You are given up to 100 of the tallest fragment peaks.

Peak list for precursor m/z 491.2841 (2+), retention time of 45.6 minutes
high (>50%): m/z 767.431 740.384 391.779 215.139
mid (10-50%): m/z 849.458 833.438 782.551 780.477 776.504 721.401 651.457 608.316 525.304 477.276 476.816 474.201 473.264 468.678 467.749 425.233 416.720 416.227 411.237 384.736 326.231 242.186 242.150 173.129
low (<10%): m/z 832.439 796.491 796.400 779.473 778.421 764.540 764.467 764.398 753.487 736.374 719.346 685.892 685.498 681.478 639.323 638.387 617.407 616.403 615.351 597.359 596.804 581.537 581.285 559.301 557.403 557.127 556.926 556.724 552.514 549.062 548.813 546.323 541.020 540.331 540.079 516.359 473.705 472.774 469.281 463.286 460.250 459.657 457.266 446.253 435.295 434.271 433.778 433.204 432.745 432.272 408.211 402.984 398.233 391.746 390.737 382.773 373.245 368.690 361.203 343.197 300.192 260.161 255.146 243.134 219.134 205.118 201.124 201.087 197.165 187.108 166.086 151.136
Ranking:
1. KLPGELEPV (95%)
Modified residues: none; Precursor mass error: -0.6 ppm; Bond coverage: 5 of 8; Source protein: Eukaryotic translation initiation factor 3 subunit G (EIF3G, O75821); Position in protein: 195-203; Species: Homo sapiens
Peak identities: {"215.139": "y2+", "242.186": "b2+", "432.745": "b8++", "457.266": "y4+", "525.304": "b5+", "638.387": "b6+", "740.384": "y7+", "767.431": "b7+"}

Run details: The sample originates from Homo sapiens. The sample: material: CD34-enriched hematopoietic progenitor cells from mobilized blood; clinical group: benign (no hematological malignancy); extract: HLA class I peptides (W6/32 immunoaffinity); method: nano-LC-MS/MS, Orbitrap Fusion Lumos, CID, positive. Undigested sample; no protease applied. Which fragmentation method? CID.